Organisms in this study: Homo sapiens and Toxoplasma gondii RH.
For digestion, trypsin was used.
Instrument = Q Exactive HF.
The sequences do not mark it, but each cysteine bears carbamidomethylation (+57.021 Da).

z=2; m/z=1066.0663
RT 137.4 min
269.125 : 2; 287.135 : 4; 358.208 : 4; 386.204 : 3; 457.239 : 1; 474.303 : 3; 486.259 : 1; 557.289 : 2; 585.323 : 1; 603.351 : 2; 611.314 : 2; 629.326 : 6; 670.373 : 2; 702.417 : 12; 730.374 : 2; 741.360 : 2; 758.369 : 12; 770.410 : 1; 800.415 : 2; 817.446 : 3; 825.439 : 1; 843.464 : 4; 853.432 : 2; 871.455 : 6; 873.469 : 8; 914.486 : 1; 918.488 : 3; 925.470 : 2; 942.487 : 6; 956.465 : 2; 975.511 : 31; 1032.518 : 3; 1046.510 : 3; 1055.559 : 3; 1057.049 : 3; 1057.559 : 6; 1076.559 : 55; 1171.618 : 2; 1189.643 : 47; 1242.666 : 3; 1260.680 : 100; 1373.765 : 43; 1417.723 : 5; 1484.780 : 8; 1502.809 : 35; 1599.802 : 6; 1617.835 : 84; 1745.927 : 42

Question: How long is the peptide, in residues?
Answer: The peptide has 20 residues.

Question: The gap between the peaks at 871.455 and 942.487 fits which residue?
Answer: Gap of 71.032 observed, consistent with residue mass 71.037 for alanine (A).

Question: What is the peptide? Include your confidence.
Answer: ATNVKDEIALTGTDVELVSR
Estimated probability: 0.99

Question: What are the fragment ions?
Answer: b3-H2O 269.125, b3 287.135, a4 358.208, b4 386.204, NVKD internal 457.239, y4 474.303, KDEI internal 486.259, y5 603.351, b6-H2O 611.314, b6 629.326, y6 702.417, a7 730.374, b7 758.369, y7-NH3 800.415, y7 817.446, a8 843.464, b8 871.455, y16²⁺ 873.469, y17-NH3²⁺ 914.486, y8 918.488, b9-NH3 925.470, b9 942.487, y9 975.511, precursor-NH3²⁺ 1057.559, y10 1076.559, y11 1189.643, y12-H2O 1242.666, y12 1260.680, y13 1373.765, y14 1502.809, y15 1617.835, y16 1745.927

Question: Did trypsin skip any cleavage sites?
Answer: 1 missed, following K5.